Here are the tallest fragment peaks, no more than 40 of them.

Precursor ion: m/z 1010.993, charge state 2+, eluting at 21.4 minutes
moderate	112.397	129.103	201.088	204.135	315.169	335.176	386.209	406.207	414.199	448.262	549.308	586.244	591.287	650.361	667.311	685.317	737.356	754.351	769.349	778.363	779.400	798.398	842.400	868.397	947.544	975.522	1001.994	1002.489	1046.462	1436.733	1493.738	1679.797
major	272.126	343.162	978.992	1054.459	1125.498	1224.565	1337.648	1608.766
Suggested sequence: AEAAANGVIVAGENYGQGSSR (confidence 99%)
Bond coverage: 13 of 20; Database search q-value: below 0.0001; Protein match: Aconitate hydratase A (DVU_1064, Q72D65); Neutral mass: 2019.971 Da
Labelled peaks: 1125.498 (y11), 1224.565 (y12), 1337.648 (y13), 1054.459 (y10), 272.126 (b3), 343.162 (b4), 414.199 (b5), 868.397 (y8), 201.088 (b2), 1002.489 (precursor-H2O 2+ isotope), 591.287 (y6), 1493.738 (y15), 406.207 (y4), 315.169 (a4), 1001.994 (precursor-H2O 2+), 754.351 (y7), 667.311 (b8-NH3)

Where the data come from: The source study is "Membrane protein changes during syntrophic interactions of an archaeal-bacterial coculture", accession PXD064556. The study's record names Nitratidesulfovibrio vulgaris str. Hildenborough and Methanococcus maripaludis S2. Sample details: material: whole cells; medium: CCMA medium, anaerobic, 37 °C; time: stationary phase. The proteins underwent trypsin digestion. Fragmentation: HCD; instrument: Orbitrap Exploris 480.